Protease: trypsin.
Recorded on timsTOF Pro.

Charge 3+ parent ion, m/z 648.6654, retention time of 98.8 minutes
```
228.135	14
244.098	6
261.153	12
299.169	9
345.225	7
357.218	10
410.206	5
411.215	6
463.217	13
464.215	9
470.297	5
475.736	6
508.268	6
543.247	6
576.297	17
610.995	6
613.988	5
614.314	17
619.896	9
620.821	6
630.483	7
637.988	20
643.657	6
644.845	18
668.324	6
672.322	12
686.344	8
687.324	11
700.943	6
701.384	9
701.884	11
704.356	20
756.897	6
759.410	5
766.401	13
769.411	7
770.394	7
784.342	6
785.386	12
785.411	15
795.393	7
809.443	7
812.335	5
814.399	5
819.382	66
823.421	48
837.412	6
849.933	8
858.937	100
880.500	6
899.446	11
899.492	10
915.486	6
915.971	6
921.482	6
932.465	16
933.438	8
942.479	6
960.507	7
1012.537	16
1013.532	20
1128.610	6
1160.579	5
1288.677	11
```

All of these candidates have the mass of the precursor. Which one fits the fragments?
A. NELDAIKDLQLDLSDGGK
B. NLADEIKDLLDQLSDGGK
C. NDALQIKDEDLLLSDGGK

Pick B, NLADEIKDLLDQLSDGGK.

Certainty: firm, 99%
Peak labels:
261.153: y(3)
463.217: y(5)
576.297: y(6)
704.356: y(7)
819.382: y(8)
932.465: y(9)
1160.579: y(11)
1288.677: y(12)
644.845: y(12)^2
701.384: y(13)^2
823.421: y(15)^2
858.937: y(16)^2
915.486: y(17)^2
228.135: b(2)
299.169: b(3)
543.247: b(5)
899.446: b(8)
1012.537: b(9)
620.821: b(11)^2
686.344: y(7)-18
687.324: y(7)-17
756.897: y(14)-18^2
814.399: y(15)-18^2
849.933: y(16)-18^2
766.401: b(7)-18
470.297: IKDL internal
701.884: y(13)^2 iso1
1013.532: b(9) iso1